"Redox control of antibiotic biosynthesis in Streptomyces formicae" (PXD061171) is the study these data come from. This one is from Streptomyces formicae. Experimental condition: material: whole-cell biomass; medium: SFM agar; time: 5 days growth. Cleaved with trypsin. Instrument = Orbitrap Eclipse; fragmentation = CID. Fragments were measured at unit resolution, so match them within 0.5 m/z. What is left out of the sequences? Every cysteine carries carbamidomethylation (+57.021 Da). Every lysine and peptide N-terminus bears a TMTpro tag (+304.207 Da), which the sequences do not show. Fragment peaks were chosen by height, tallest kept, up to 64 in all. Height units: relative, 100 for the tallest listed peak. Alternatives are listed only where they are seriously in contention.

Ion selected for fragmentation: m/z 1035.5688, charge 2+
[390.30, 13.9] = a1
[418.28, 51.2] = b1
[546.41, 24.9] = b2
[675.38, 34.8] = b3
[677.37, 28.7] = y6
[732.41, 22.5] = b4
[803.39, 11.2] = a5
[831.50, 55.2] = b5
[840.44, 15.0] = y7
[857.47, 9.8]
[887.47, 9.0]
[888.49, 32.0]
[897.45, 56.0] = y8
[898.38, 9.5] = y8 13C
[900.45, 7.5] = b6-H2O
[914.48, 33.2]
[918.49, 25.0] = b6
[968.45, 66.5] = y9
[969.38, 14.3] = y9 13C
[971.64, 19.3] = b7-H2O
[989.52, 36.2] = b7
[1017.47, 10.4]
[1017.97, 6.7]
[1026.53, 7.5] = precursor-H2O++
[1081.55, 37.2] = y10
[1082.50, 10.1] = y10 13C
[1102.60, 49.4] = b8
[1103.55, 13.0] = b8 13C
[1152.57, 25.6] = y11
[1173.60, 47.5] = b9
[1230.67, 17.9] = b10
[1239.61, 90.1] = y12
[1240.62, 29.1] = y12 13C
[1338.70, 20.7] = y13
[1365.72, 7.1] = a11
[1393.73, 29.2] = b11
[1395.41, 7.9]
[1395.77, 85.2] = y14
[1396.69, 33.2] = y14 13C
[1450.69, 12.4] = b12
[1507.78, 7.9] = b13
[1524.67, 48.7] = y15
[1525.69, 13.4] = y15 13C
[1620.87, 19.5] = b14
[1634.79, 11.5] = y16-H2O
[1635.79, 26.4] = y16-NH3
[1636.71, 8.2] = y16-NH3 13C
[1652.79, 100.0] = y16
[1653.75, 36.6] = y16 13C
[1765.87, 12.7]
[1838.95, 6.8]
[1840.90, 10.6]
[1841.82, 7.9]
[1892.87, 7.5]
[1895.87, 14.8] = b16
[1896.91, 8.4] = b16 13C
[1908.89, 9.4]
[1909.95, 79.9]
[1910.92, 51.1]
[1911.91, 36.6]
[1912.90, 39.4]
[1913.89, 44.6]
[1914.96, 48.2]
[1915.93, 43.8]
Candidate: IQEGVSALAGYGGIFQR, probability 0.99
Modified residues: only the fixed ones | Formula: C87[13C]7H149N23[15N]2O27 | Calculated mass: 2069.1230 Da | Precursor error: +0.0 ppm | Intensity explained: 72% | Cleavages seen: 15 of 16 | Measured neutral mass: 2069.123 Da